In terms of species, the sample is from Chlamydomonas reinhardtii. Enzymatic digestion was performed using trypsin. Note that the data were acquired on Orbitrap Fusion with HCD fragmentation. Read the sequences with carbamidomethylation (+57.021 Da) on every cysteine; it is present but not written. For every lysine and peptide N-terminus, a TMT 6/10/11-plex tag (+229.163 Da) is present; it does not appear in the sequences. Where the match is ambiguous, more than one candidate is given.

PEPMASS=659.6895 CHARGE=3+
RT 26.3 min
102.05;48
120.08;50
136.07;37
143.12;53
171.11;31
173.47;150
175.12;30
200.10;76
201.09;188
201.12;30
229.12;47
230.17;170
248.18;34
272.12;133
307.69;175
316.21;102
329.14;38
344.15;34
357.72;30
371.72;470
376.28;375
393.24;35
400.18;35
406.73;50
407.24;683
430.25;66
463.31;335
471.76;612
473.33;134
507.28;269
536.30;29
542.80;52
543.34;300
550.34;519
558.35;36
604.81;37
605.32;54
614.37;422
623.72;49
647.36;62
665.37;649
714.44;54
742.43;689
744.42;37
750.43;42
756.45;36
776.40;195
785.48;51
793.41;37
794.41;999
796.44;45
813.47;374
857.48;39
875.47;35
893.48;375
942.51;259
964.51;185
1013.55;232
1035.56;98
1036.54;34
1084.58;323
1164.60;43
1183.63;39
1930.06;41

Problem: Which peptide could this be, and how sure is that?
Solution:
  EALAQAEAAVEDSSK (0.99)

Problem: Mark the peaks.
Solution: 376.28 is y1 | 463.31 is y2 | 550.34 is y3 | 665.37 is y4 | 794.41 is y5 | 893.48 is y6 | 964.51 is y7 | 1035.56 is y8 | 1164.60 is y9 | 430.25 is b2 | 543.34 is b3 | 614.37 is b4 | 742.43 is b5 | 813.47 is b6 | 942.51 is b7 | 1013.55 is b8 | 1084.58 is b9 | 647.36 is y4-H2O | 776.40 is y5-H2O | 875.47 is y6-H2O | 796.44 is b6-NH3 | 714.44 is a5 | 785.48 is a6 | 143.12 is int AV-CO | 171.11 is int AV | 200.10 is int AQ | 201.09 is int AE | 201.12 is int VE-CO | 229.12 is int VE | 272.12 is int AEA | 329.14 is int QAE | 344.15 is int VED | 400.18 is int AQAE | 102.05 is imm E | 230.17 is tag ion